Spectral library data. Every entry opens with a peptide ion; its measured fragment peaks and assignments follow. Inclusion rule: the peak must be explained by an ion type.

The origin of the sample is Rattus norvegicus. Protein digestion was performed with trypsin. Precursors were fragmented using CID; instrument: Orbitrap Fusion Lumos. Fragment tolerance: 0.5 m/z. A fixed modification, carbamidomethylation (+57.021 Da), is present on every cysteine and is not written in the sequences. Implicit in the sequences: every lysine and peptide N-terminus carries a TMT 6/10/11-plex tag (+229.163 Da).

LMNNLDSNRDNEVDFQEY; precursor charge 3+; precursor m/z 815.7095
421.1 5 y3-H2O
439.2 5 y3
586.3 5 y4
701.3 15 y5
702.0 11 b10++
759.1 6 b11++
798.5 6 b5-NH3
800.3 9 y6
806.9 9 y13-H2O++
823.5 9 b12++
873.2 100 b13++
930.7 52 b14++
1004.2 64 b15++
1068.3 63 b16++
1132.9 21 b17++
Assignment confidence: almost certain, 99%

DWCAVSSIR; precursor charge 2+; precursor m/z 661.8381
345.2 43 b1
531.3 16 b2
632.4 24 y6
652.9 100 precursor-H2O++
691.3 17 b3
762.4 51 b4
792.4 27 y7
861.5 53 b5
948.4 23 b6
978.5 79 y8
1017.4 30 b7-H2O
1035.6 21 b7
1130.6 22 b8-H2O
Assignment confidence: almost certain, 99%